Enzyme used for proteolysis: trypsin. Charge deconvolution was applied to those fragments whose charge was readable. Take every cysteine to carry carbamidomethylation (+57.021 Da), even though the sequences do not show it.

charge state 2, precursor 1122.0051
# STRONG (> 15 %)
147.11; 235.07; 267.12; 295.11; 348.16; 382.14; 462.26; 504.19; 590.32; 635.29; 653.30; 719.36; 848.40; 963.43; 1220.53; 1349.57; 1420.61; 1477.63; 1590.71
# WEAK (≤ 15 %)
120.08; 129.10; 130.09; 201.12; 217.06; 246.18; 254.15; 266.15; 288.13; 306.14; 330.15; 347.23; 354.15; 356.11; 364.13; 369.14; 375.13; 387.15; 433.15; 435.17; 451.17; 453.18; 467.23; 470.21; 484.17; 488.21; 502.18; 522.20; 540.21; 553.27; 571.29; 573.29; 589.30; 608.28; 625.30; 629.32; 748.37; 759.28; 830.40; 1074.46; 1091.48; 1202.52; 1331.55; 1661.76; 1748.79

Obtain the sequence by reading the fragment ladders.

The neutral mass is 2241.996 Da for the 2+ precursor at m/z 1122.0051.

With water plus a proton (19.018) as the starting point, the y ladder from the C-terminus reads:
y1 147.11: +128.09 = K
y2 246.18: +99.07 = V
y3 347.23: +101.05 = T
y4 462.26: +115.03 = D
y6 719.36: +257.10 = maybe A + W, or C(+57.02) + P, or E + Q; order not shown
y7 848.40: +129.04 = E
y8 963.43: +115.03 = D
y9 1091.48: +128.05 = Q
y10 1220.53: +129.05 = E
y11 1349.57: +129.04 = E
y12 1420.61: +71.04 = A
y13 1477.63: +57.02 = G
y14 1590.71: +113.08 = L/I
y15 1661.76: +71.05 = A
y16 1748.79: +87.03 = S
Going from the last y ion to the whole peptide (MH+): 494.21 = an open gap

Take a proton (1.007) as the start and read the b series from the N-terminus:
b2 201.12: +200.11 = maybe L/I + S, or T + V; order not shown
b3 348.16: +147.04 = M(+15.99)
b 653.30: +305.14 = an open gap

b 348.16 plus y 1748.79 differs from the neutral mass plus two protons by 147.06 = F

Partial sequence: [gap 200.11]M[Oxidation]FSALGAEEQDE[gap 257.10]DTVK. L = Leu or Ile.

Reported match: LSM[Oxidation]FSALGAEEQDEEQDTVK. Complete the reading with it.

LS weighs 200.116, for the gap of 200.11.
EQ weighs 257.101, for the gap of 257.10.
Calculated mass 2241.995 Da; observed 2241.996 Da.

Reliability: very strong
Peak labels: 120.08 -> immonium F, 129.10 -> y1-H2O, 130.09 -> y1-NH3, 147.11 -> y1, 201.12 -> b2, 217.06 -> int. SM[Oxidation]-H2O, 235.07 -> int. SM[Oxidation], 246.18 -> y2, 267.12 -> int. M[Oxidation]F-CO, 288.13 -> int. FSA-H2O, 295.11 -> int. M[Oxidation]F, 306.14 -> int. FSA, 330.15 -> b3-H2O, 347.23 -> y3, 348.16 -> b3, 364.13 -> int. SM[Oxidation]F-H2O, 382.14 -> int. SM[Oxidation]F, 453.18 -> int. M[Oxidation]FSA, 462.26 -> y4, 502.18 -> int. EEQD, 589.30 -> b6-CH4SO, 625.30 -> a6, 635.29 -> b6-H2O, 653.30 -> b6, 719.36 -> y6, 748.37 -> b7-H2O, 830.40 -> y7-H2O, 848.40 -> y7, 963.43 -> y8, 1074.46 -> y9-NH3, 1091.48 -> y9, 1202.52 -> y10-H2O, 1220.53 -> y10, 1331.55 -> y11-H2O, 1349.57 -> y11, 1420.61 -> y12, 1477.63 -> y13, 1590.71 -> y14, 1661.76 -> y15, 1748.79 -> y16